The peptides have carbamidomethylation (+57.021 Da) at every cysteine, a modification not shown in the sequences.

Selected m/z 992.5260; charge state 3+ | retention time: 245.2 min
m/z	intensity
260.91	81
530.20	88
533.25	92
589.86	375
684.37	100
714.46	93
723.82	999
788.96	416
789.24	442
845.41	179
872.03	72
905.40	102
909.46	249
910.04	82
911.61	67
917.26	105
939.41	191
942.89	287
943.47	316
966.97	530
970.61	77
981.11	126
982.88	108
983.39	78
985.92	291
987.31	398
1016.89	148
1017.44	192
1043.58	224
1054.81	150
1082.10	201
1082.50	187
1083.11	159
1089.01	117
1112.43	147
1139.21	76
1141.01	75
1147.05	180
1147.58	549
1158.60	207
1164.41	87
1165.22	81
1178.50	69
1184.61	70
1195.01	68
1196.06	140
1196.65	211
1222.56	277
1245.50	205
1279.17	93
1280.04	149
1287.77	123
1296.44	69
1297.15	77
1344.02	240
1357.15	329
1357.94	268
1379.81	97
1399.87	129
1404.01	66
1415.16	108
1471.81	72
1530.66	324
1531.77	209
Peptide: GLDVTVVEMVDQIMPGILDKDVATFAAK, 99%
PTMs: none
Calculated monoisotopic mass: 2974.5395 Da
Precursor mass error: +5.6 ppm
Share of listed intensity explained: 47%
Backbone bonds with an ion: 17 of 27
Neutral mass: 2974.556 Da
Fragment annotation: 533.25 (y10²⁺) | 589.86 (y11²⁺) | 684.37 (b7) | 714.46 (y14-H2O²⁺) | 723.82 (y14²⁺) | 789.24 (y15²⁺) | 845.41 (y16²⁺) | 909.46 (y17²⁺) | 966.97 (y18²⁺) | 1016.89 (y19²⁺) | 1043.58 (b10) | 1082.10 (y20²⁺) | 1147.05 (y21²⁺) | 1158.60 (b11) | 1178.50 (y11) | 1184.61 (b22²⁺) | 1196.06 (y22²⁺) | 1245.50 (y23²⁺) | 1296.44 (y24²⁺) | 1344.02 (b25²⁺) | 1379.81 (b26²⁺) | 1399.87 (b13) | 1415.16 (b27²⁺) | 1530.66 (b14) | 1531.77 (b14 M+1)

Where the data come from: The biological source of the sample is Desulfococcus multivorans DSM 2059. Digestion enzyme: trypsin. Instrument of acquisition: Bruker Daltonics amaZon series. Fragment m/z values are accurate only to about 0.5.